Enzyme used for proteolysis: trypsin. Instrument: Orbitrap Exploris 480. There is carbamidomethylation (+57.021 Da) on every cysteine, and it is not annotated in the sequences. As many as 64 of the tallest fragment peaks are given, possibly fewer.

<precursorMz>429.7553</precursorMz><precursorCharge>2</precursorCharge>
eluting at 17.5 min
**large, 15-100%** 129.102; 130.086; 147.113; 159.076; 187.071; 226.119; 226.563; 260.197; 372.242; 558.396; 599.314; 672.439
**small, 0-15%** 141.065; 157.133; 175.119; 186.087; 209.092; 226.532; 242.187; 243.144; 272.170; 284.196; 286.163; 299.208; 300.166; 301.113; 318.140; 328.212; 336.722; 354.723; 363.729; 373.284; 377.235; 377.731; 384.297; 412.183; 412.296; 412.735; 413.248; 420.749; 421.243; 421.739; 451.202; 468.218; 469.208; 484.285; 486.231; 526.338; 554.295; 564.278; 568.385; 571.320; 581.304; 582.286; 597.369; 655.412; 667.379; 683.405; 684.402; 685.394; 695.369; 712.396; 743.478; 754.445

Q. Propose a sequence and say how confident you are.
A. DANKGLIK [very high]

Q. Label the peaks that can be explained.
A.
147.113  y1
260.197  y2
373.284  y3
558.396  y5
672.439  y6
336.722  y6^2
743.478  y7
372.242  y7^2
187.071  b2
301.113  b3
486.231  b5
599.314  b6
712.396  b7
129.102  y1-H2O
130.086  y1-NH3
242.187  y2-H2O
655.412  y6-NH3
328.212  y6-NH3^2
363.729  y7-NH3^2
412.183  b4-NH3
468.218  b5-H2O
469.208  b5-NH3
581.304  b6-H2O
582.286  b6-NH3
695.369  b7-NH3
159.076  a2
571.320  a6
684.402  a7
420.749  prec-H2O^2
421.243  prec-NH3^2
186.087  int AN
243.144  int NK
284.196  int GLI
299.208  int KGL
300.166  int NKG
413.248  int NKGL

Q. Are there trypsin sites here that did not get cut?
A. Total missed: 1 (after K4).

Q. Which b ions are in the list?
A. b2, b3, b5, b6 and b7.

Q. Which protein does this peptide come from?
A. Glutamate dehydrogenase (Ferpe_1357, H9UD41), residues 272 to 279.